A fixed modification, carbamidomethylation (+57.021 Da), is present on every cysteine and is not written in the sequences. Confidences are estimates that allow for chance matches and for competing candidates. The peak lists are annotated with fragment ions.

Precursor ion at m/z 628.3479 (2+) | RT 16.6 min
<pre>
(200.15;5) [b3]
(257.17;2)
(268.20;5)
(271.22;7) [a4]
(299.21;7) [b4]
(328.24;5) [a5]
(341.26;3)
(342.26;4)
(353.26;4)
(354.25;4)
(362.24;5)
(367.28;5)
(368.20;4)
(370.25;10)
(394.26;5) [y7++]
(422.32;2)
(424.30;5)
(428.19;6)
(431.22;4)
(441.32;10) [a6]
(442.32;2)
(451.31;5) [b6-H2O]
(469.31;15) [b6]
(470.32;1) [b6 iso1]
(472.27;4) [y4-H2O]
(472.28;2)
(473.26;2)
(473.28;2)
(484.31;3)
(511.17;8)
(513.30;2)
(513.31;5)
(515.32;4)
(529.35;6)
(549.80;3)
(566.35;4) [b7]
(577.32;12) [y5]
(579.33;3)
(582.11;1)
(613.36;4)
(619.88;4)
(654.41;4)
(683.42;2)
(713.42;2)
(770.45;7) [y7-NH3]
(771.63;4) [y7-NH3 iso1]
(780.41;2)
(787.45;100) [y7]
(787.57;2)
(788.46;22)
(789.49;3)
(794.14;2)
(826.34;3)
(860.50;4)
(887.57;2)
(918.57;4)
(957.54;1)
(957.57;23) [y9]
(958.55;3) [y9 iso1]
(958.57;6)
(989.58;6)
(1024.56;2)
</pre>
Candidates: {"GAAVGIPLSDVEK": "45%", "GAAVGLPLSDVEK": "20%"}
Mass alone cannot separate the I and L versions.
Precursor neutral mass: 1254.681 Da

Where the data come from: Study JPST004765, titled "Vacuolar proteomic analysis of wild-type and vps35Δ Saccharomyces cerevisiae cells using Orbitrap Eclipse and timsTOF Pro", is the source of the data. The sample originates from Saccharomyces cerevisiae. The peptides come from proteins digested with trypsin. The fragment scans are low resolution (about ±0.5 m/z).